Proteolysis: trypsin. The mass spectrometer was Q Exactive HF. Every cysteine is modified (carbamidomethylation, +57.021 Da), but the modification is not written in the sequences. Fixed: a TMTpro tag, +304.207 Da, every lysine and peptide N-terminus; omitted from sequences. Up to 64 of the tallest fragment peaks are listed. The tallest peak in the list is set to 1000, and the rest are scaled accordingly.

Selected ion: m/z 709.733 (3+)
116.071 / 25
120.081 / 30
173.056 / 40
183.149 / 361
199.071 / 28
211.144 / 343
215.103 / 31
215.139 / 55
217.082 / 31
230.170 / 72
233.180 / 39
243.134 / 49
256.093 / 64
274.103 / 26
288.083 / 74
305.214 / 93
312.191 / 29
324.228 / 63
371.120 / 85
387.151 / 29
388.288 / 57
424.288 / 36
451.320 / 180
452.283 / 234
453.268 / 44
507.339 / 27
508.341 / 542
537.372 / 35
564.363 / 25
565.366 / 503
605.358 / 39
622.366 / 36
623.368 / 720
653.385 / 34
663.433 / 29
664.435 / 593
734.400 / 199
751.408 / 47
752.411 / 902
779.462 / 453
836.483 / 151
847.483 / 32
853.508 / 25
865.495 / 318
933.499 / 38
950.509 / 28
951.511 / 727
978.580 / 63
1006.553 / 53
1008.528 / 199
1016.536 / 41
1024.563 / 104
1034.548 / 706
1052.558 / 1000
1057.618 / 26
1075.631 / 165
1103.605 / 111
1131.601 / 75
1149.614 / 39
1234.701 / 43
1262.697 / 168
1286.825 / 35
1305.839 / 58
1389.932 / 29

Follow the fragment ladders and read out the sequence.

A precursor at m/z 709.733 with charge 3+ means a neutral mass of 2126.177 Da.

The y-ion series, read from the C-terminus, with a start of 19.018 (water plus a proton):
y1 451.320: +432.302 = K(+304.21)
y2 508.341: +57.021 = G
y3 623.368: +115.027 = maybe D
y4 752.411: +129.043 = E
y5 865.495: +113.084 = L/I
y6 978.580: +113.085 = L/I
y7 1075.631: +97.051 = P
Taking the last y ion from MH+ leaves 1051.55 = residues not identified by this step

Series: b; read from: N-terminus; start: a proton (1.007):
b1 452.283: +451.276 = F with the terminal +304.21
b2 565.366: +113.083 = L/I
b3 664.435: +99.069 = V
b4 779.462: +115.027 = D
b5 836.483: +57.021 = G
b6 951.511: +115.028 = D
b7 1052.558: +101.047 = T
b8 1149.614: +97.056 = P
b9 1262.697: +113.083 = L/I

The steps fix FLVDGDTPLLE(115.027 Da)GK, where a mass stands for residues that they leave open. L is written for L/I.

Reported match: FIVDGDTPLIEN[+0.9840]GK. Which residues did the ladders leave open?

Gap 115.027 -> N[+0.9840] (115.027)
Calculated mass 2126.176 Da; observed 2126.177 Da.

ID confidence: high
Fragment ions: 451.320 -> y1, 508.341 -> y2, 623.368 -> y3, 312.191 -> y3^2+, 752.411 -> y4, 865.495 -> y5, 978.580 -> y6, 1075.631 -> y7, 452.283 -> b1, 565.366 -> b2, 664.435 -> b3, 779.462 -> b4, 836.483 -> b5, 951.511 -> b6, 1052.558 -> b7, 1149.614 -> b8, 1262.697 -> b9, 605.358 -> y3-18, 734.400 -> y4-18, 847.483 -> y5-18, 1057.618 -> y7-18, 933.499 -> b6-18, 1034.548 -> b7-18, 1131.601 -> b8-18, 424.288 -> a1, 537.372 -> a2, 1024.563 -> a7, 1234.701 -> a9, 173.056 -> internal DG, 183.149 -> internal PL-28, 199.071 -> internal DT-18, 211.144 -> internal PL, 215.103 -> internal VD, 215.139 -> internal IE-28, 217.082 -> internal DT, 243.134 -> internal IE, 256.093 -> internal GDT-18, 274.103 -> internal GDT, 288.083 -> internal DGD, 324.228 -> internal PLI, 387.151 -> internal VDGD, 453.268 -> internal PLIE, 120.081 -> imm(F), 305.214 -> whole tag